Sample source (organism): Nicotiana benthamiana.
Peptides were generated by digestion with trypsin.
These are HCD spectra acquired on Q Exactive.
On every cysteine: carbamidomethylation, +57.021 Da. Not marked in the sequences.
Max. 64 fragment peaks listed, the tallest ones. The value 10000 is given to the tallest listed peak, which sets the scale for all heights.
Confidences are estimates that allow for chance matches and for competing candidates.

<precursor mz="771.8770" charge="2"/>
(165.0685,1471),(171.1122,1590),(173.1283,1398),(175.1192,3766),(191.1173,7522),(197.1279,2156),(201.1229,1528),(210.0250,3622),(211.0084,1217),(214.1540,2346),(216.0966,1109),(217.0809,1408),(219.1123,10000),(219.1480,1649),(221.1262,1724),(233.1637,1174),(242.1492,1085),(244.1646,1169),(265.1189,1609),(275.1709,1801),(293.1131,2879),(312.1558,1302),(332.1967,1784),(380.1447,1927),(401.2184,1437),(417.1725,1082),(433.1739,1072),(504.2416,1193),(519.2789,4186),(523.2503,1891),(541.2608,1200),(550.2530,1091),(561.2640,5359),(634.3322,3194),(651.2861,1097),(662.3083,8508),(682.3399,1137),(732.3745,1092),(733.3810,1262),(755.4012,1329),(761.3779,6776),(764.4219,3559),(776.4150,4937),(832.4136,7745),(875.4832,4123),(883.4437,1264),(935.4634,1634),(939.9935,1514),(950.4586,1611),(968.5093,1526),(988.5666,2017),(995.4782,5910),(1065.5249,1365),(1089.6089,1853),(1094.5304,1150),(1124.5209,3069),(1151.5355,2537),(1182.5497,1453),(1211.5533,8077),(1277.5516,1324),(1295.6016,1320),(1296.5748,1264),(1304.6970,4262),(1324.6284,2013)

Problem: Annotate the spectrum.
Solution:
| m/z | ion |
|---|---|
| 275.1709 | y3 +AGK |
| 504.2416 | y5 +ND |
| 561.2640 | y6 +G |
| 662.3083 | y7 +T |
| 761.3779 | y8 +V |
| 832.4136 | y9 +A |
| 995.4782 | y10 +Y |
| 1124.5209 | y11 +E |
| 1211.5533 | y12 +S |
| 1324.6284 | y13 +I |
| 219.1123 | b2 +AF |
| 332.1967 | b3 +I |
| 401.2184 | b4-H2O |
| 191.1173 | a2 |
| 171.1122 | int(AV) |
| 173.1283 | int(IS-CO) |
| 201.1229 | int(IS) |
| 217.0809 | int(SE) |
| 265.1189 | int(EY-CO) |
| 293.1131 | int(EY) |
| 380.1447 | int(SEY) |

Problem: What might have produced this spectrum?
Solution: AFISEYAVTGNDAGK
Confidence: 99%

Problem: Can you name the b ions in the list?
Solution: b2 and b3.